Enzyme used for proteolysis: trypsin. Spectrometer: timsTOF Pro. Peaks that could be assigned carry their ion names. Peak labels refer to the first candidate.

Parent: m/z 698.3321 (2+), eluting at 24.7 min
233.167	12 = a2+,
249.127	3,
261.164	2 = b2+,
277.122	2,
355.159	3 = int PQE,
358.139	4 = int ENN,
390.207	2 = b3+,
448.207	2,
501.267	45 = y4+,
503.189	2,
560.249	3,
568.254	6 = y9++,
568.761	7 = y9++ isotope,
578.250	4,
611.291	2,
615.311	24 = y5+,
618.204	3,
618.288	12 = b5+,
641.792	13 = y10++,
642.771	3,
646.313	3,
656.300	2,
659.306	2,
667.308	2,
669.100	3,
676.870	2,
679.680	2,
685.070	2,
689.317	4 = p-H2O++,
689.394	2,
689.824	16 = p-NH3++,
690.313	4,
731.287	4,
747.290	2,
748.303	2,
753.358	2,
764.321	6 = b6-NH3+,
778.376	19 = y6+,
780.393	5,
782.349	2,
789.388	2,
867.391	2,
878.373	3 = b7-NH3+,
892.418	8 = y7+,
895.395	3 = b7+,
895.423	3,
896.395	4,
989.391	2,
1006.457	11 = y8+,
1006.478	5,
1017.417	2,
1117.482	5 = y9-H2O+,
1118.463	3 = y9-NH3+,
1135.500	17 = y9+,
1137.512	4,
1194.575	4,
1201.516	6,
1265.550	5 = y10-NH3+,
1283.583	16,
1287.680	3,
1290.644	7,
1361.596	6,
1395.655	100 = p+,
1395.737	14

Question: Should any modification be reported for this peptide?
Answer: None.

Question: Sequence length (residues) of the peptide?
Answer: Residues: 11.

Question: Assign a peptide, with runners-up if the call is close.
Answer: LFENNYNPQEK
Estimated confidence: almost certain, 99%

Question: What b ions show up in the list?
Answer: b2, b3, b5 and b7.

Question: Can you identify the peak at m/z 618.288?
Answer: The ion b5+ accounts for m/z 618.288: the first 5 residues (LFENN), charge 1+.